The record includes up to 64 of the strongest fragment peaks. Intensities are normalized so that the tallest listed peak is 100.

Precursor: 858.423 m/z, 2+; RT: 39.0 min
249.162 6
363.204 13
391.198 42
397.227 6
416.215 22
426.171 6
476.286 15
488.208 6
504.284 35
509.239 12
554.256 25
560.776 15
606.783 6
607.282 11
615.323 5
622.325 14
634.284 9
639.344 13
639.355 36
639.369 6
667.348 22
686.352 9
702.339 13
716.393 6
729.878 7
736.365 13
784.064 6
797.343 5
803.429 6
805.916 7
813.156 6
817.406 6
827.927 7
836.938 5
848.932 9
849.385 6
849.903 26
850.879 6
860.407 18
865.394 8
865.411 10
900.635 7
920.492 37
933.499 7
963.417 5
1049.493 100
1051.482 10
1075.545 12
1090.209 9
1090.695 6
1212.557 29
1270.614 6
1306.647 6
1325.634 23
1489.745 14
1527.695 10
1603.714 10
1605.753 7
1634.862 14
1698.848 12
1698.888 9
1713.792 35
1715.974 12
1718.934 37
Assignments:
416.215  y4
702.339  y7 +SQA
865.411  y8 +Y
1049.493  y10 +PS
1212.557  y11 +Y
606.783  y11(2+)
1325.634  y12 +I
391.198  b4
504.284  b5 +I
667.348  b6 +Y
363.204  a4
476.286  a5
639.355  a6
849.903  prec-17(2+)
634.284  PSYSQA internal
Leading candidate: GGIYIYPSYSQAPN(+0.98)GK
How sure: very likely, 85%
Also possible: something else, long shot, 15%
Modified residues: deamidation on N14
Monoisotopic mass: 1714.8203 Da
Share of listed intensity explained: 43%
Cleavages seen: 6 of 15
Protein match: Fructose-1,6-bisphosphatase class 1 (fbp, A0A3M7TEX9)
Location: 260-275
Taxon: Chryseobacterium nematophagum

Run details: The sample was prepared from Chryseobacterium nematophagum. Sample conditions: material: culture supernatant (secreted proteins); time: overnight culture; extract: TCA precipitation. Enzyme: trypsin. Which instrument? timsTOF HT.